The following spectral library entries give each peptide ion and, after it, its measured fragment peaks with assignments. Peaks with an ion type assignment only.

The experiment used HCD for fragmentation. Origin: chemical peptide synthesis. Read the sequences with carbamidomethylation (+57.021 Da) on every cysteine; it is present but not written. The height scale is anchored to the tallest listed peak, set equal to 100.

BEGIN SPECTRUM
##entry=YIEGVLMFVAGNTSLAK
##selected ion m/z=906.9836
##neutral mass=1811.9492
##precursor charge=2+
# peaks
129.102=12 [y1-H2O]
136.076=21 [imm. Y]
147.113=15 [y1]
218.150=9 [y2]
249.160=59 [a2]
277.154=36 [b2]
286.140=16 [int EGV]
399.226=12 [int IEGV]
406.199=12 [b3]
418.267=12 [y4]
463.218=31 [b4]
519.311=7 [y5]
534.293=35 [a5]
562.289=37 [b5]
633.358=9 [y6]
647.375=9 [a6]
675.371=21 [b6]
690.381=51 [y7]
761.415=70 [y8]
778.420=9 [a7]
806.423=15 [b7]
860.483=53 [y9]
898.473=33 [precursor-NH3++]
953.494=11 [b8]
1007.551=78 [y10]
1052.554=7 [b9]
1138.593=85 [y11]
1251.674=100 [y12]
1350.741=10 [y13]
1407.788=45 [y14]
1536.821=16 [y15]
END SPECTRUM
Probability: 99%

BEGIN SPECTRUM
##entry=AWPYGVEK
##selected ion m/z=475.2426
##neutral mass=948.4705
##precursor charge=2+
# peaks
129.102=12 [y1-H2O]
130.086=4 [y1-NH3]
136.076=16 [imm. Y]
147.113=7 [y1]
157.097=1 [int GV]
159.092=5 [imm. W]
221.093=1 [int YG]
230.129=46 [a2]
233.128=11 [int PY-CO]
258.122=31 [b2]
261.124=9 [int PY]
276.155=9 [y2]
286.139=1 [int GVE]
318.145=21 [int PYG]
320.159=2 [int YGV]
346.685=29 [y6++]
375.223=4 [y3]
417.213=17 [int PYGV]
432.245=24 [y4]
449.201=3 [int YGVE]
546.256=12 [int PYGVE]
557.248=2 [b5-H2O]
595.309=22 [y5]
674.351=5 [y6-H2O]
692.361=100 [y6]
END SPECTRUM
Probability: 99%

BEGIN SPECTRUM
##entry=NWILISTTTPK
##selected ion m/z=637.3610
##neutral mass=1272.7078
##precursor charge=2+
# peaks
129.102=4 [y1-H2O]
147.113=4 [y1]
159.091=5 [imm. W]
199.181=3 [int IL-CO]
227.174=2 [int IL]
244.165=12 [y2]
272.176=4 [int WI-CO]
273.134=59 [a2]
283.119=8 [b2-H2O]
284.103=9 [b2-NH3]
300.171=3 [int WI]
301.129=60 [b2]
345.214=6 [y3]
386.218=3 [a3]
397.186=6 [b3-NH3]
414.213=52 [b3]
510.272=3 [b4-NH3]
527.300=12 [b4]
547.304=7 [y5]
580.339=2 [y10++]
628.349=22 [precursor-H2O++]
628.843=25 [precursor-NH3++]
634.340=32 [y6]
747.424=46 [y7]
860.508=100 [y8]
973.591=83 [y9]
END SPECTRUM
Probability: 99%

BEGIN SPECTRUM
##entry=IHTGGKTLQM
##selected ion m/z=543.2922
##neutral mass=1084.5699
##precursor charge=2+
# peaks
110.071=45 [imm. H]
150.059=6 [y1]
186.124=11 [int GK]
187.144=8 [int TL-CO]
215.139=5 [int TL]
223.155=24 [a2]
239.114=15 [int HT]
242.150=6 [int LQ]
243.146=6 [int GGK]
251.150=100 [b2]
260.106=22 [y2-H2O]
261.089=17 [y2-NH3]
278.117=9 [y2]
334.189=4 [b3-H2O]
339.190=4 [y6++]
344.193=19 [int TGGK]
352.199=9 [b3]
409.219=11 [b4]
477.745=23 [y9-H2O++]
486.750=9 [y9++]
534.289=4 [precursor-H2O++]
659.364=6 [y6-H2O]
677.371=9 [y6]
695.386=4 [b7]
734.386=9 [y7]
835.434=16 [y8]
END SPECTRUM
Probability: 99%